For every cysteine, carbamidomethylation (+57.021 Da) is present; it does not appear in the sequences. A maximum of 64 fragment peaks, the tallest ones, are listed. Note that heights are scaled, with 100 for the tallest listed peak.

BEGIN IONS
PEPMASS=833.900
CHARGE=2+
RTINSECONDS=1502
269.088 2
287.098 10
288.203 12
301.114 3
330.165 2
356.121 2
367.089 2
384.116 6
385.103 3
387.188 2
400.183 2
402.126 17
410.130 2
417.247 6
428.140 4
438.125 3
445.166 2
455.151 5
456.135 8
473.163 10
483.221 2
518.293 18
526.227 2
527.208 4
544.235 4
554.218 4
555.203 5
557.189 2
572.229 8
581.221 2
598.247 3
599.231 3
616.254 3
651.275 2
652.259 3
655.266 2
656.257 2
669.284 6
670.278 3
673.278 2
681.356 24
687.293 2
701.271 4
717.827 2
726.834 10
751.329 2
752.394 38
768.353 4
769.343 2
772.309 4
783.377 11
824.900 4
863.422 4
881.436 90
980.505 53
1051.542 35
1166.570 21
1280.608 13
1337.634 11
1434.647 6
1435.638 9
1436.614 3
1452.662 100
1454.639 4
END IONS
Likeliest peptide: TIN[Deamidated]GNDAVEAYTELR (confidence 99%)
PTMs: deamidation on N3
Calculated monoisotopic mass: 1665.7846 Da
Matched intensity: 83%
Bond coverage: 13 of 14
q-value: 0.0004
Protein: 2-oxoisovalerate dehydrogenase subunit alpha (MXAN_4564, Q1D3P1)
Location: 225-239
Protein's organism: Myxococcus xanthus
Measured neutral mass: 1665.785 Da
Fragment assignments:
| m/z | ion |
|---|---|
| 287.098 | int(N[Deamidated]GN) |
| 288.203 | y2+ |
| 301.114 | int(NDA) |
| 330.165 | b3+ |
| 387.188 | b4+ |
| 400.183 | int(IN[Deamidated]GN) |
| 402.126 | int(N[Deamidated]GND) |
| 417.247 | y3+ |
| 483.221 | b5-H2O+ |
| 518.293 | y4+ |
| 598.247 | b6-H2O+ |
| 599.231 | b6-NH3+ |
| 616.254 | b6+ |
| 669.284 | b7-H2O+ |
| 681.356 | y5+ |
| 687.293 | b7+ |
| 717.827 | y13-H2O++ |
| 726.834 | y13++ |
| 752.394 | y6+ |
| 768.353 | b8-H2O+ |
| 769.343 | b8-NH3+ |
| 783.377 | y14++ |
| 824.900 | prec-H2O++ |
| 863.422 | y7-H2O+ |
| 881.436 | y7+ |
| 980.505 | y8+ |
| 1051.542 | y9+ |
| 1166.570 | y10+ |
| 1280.608 | y11+ |
| 1337.634 | y12+ |
| 1434.647 | y13-H2O+ |
| 1435.638 | y13-NH3+ |
| 1452.662 | y13+ |

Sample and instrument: organism=Myxococcus xanthus DK 1622. Recorded for this sample: strain: DK1622 background; material: cells. The proteins had been digested by trypsin. Instrument = Orbitrap Exploris 480; fragmentation = HCD.